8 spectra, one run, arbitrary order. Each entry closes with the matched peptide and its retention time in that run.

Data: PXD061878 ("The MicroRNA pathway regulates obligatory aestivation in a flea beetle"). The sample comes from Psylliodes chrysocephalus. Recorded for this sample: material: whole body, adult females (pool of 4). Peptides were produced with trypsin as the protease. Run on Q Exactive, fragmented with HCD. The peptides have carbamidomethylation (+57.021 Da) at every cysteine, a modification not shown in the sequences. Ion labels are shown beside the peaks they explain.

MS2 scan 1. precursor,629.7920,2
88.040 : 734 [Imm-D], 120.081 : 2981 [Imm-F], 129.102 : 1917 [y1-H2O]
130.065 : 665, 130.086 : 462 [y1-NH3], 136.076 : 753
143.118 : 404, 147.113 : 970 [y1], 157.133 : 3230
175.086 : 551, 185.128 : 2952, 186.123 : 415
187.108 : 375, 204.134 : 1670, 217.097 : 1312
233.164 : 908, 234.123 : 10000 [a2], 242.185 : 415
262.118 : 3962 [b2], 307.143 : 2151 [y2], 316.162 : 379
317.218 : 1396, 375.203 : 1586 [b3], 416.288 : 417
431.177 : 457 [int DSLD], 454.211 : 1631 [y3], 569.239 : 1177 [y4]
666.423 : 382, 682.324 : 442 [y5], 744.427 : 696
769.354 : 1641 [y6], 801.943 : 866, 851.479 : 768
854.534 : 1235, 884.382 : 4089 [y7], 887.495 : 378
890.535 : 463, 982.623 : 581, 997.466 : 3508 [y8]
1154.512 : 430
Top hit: NFIDSLDFCK [confident, 99%]
Elution time: 58.8 minutes

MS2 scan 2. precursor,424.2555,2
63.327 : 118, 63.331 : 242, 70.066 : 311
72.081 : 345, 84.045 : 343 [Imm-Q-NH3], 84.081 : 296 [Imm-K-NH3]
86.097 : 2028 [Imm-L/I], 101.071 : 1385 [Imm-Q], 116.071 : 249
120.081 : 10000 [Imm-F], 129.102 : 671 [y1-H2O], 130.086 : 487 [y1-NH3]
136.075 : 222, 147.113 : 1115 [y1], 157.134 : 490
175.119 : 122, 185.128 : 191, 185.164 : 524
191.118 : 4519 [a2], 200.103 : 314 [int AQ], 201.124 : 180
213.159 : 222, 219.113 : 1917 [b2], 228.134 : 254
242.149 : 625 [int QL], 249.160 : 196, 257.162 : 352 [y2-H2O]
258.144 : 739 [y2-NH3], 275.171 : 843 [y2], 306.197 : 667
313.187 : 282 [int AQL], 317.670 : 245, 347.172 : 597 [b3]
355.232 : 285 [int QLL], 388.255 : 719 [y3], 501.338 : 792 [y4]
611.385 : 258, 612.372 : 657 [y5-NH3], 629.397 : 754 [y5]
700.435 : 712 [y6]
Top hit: FAQLLQK [confident, 99%]
Elution time: 26.3 minutes

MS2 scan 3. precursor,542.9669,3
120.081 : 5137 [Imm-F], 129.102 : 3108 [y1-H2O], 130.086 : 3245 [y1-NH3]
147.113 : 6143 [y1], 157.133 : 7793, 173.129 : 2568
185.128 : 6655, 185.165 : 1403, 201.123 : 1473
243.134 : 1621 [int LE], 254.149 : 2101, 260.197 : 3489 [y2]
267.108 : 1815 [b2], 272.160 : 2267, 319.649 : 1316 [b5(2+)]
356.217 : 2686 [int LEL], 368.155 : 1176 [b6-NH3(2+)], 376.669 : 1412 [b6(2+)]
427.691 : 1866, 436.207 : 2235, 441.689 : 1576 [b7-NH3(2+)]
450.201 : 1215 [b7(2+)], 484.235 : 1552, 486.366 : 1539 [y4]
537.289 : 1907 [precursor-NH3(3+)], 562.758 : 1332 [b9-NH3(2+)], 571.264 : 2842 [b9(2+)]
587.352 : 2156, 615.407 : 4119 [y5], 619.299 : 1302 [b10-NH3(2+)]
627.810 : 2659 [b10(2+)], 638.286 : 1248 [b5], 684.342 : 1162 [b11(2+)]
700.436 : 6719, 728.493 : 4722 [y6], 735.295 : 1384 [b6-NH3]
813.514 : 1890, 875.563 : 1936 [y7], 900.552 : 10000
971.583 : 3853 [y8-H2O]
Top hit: HEKNENFLELLIK [confident, 99%]
Another precursor seems to contribute: IASILNNLVK (2+, m/z 542.84): 185.128 (b2), 272.160 (b3), 587.352 (y5), 700.436 (y6), 813.514 (y7), 900.552 (y8)
Elution time: 49.4 minutes

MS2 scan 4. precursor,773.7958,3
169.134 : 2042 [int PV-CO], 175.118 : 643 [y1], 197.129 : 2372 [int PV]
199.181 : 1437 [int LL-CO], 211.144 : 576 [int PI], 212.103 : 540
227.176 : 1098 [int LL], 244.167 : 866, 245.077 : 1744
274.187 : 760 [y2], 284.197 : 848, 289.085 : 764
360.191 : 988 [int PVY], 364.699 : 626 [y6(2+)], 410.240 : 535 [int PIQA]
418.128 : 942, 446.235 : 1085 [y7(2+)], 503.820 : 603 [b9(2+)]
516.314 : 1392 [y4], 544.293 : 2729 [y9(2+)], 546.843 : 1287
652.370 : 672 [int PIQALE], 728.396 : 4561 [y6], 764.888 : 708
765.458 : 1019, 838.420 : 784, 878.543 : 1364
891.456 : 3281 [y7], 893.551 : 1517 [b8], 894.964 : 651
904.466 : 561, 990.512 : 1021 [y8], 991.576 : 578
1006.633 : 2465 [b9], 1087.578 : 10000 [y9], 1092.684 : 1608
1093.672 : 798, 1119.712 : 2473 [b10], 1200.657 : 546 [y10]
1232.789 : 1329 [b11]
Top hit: LKPIQALELLLPVYPDLEVR [confident, 99%]
Elution time: 83.9 minutes

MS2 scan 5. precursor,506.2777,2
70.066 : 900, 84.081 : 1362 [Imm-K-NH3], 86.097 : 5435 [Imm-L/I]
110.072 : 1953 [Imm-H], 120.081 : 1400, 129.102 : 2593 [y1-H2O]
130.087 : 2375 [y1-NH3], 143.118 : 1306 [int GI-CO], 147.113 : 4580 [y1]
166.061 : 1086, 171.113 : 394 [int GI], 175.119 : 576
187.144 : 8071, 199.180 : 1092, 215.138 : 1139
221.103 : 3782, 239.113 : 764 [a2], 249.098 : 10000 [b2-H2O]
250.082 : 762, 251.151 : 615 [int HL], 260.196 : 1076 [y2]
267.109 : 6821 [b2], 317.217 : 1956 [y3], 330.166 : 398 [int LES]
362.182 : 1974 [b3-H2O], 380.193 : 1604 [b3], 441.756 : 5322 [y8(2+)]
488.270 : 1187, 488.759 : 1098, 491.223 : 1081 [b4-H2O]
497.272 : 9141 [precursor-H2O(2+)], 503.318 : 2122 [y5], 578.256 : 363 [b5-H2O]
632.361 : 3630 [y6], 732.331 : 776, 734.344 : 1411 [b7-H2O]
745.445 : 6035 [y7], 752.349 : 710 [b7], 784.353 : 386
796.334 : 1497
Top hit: EHLESVGIK [confident, 99%]
Elution time: 18.2 minutes

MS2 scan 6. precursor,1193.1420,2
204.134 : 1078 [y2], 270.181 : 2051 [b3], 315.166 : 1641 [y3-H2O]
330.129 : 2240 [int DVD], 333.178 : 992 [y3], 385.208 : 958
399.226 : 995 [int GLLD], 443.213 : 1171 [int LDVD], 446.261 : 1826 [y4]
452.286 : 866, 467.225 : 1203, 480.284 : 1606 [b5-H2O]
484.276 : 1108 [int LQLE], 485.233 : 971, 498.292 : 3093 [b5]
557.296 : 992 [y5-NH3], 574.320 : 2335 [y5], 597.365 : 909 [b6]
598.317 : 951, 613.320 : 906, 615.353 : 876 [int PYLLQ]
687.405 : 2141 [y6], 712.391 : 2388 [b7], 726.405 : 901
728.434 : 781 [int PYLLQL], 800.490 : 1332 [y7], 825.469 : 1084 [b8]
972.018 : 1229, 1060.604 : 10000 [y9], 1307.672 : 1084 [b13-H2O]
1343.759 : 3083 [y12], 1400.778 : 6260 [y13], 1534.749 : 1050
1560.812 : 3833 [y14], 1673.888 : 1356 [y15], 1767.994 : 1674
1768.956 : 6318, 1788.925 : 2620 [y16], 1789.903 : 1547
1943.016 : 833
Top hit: VGLLDVDLCGPSVPYLLQLEGK [confident, 98%]
Elution time: 86.1 minutes

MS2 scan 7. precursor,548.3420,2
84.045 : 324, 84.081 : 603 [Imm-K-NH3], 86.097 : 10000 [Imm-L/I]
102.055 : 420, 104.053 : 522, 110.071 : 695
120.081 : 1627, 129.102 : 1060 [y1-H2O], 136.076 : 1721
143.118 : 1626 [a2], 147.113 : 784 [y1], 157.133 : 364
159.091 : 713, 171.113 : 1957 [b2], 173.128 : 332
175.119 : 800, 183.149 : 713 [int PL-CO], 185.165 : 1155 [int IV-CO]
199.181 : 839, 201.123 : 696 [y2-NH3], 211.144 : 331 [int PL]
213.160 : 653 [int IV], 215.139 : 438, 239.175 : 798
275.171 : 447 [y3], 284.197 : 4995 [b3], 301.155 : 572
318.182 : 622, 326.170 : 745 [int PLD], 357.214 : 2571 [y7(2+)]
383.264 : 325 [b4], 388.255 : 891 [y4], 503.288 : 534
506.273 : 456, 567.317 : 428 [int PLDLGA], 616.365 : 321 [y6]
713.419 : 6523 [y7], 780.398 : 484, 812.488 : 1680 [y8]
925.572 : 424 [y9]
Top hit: GLIVPLDLGAK [confident, 99%]
Elution time: 60.9 minutes

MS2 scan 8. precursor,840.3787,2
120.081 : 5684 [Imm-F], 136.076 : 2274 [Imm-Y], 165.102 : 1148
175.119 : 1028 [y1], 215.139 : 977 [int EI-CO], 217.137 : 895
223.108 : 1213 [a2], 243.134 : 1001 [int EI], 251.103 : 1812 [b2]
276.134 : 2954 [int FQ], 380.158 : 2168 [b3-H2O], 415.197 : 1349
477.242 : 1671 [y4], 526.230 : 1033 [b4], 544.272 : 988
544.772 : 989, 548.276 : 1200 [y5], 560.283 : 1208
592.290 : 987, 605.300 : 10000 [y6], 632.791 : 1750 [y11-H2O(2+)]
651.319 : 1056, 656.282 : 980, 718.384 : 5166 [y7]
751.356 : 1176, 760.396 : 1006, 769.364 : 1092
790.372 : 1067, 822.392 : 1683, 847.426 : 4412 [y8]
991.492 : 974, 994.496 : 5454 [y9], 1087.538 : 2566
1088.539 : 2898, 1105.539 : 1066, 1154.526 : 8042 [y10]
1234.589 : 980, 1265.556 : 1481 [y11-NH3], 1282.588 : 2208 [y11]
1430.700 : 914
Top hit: YSFQCFEIGANTSR [confident, 99%]
Elution time: 49.9 minutes